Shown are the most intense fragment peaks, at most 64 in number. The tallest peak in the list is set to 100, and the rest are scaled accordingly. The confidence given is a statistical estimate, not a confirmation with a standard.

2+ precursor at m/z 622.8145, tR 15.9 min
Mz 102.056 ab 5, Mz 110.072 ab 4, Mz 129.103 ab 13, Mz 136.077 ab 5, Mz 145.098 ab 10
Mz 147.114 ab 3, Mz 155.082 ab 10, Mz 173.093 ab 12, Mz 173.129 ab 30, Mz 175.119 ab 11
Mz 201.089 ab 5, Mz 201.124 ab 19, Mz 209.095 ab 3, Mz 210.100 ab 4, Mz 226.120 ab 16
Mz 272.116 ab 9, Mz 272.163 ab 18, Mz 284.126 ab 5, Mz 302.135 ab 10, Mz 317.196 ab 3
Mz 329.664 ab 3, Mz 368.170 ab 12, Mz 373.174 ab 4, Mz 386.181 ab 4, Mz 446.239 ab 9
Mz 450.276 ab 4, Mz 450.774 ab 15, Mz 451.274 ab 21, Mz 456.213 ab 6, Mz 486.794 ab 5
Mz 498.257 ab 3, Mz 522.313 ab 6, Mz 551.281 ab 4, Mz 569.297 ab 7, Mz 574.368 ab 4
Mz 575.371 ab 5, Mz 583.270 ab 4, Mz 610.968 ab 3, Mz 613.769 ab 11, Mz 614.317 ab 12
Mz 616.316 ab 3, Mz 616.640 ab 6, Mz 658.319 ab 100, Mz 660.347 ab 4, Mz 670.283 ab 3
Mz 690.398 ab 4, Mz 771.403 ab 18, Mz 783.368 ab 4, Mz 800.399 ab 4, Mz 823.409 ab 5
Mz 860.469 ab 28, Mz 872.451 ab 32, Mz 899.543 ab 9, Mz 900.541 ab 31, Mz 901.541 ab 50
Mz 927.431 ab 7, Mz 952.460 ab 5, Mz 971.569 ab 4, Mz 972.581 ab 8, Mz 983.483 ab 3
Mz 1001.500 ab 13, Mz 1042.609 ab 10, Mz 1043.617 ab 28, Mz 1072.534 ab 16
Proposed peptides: {"ATAETLPDEAAR": 0.99}
Modifications: none | Molecular formula: C51H85N15O21 | Theoretical neutral mass: 1243.6044 Da | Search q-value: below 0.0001 | Neutral mass: 1243.614 Da | Stretches of unproven order: A1-T2, P7-D8
Ion assignments: imm E 102.056 | a2 145.098 | b2-H2O 155.082 | b2 173.093 | y1 175.119 | b3-H2O 226.120 | internal TAE-H2O 284.126 | internal TAE 302.135 | y3 317.196 | y6++ 329.664 | b4 373.174 | y4 446.239 | b5-H2O 456.213 | b6-H2O 569.297 | y6 658.319 | y7 771.403 | y8 872.451 | y9-H2O 983.483 | y9 1001.500 | y10 1072.534

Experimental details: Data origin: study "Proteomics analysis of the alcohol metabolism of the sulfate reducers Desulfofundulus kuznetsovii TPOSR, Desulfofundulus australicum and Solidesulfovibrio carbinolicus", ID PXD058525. Conditions of this sample: material: cells; genotype: wild type; treatment: electron donor: methanol; dose: 20 mM; medium: sulfate basal medium with cobalt and vitamin B12; time: mid-exponential phase. Digestion enzyme: trypsin. For these measurements the instrument was Orbitrap Exploris 480 and fragmentation was done by HCD.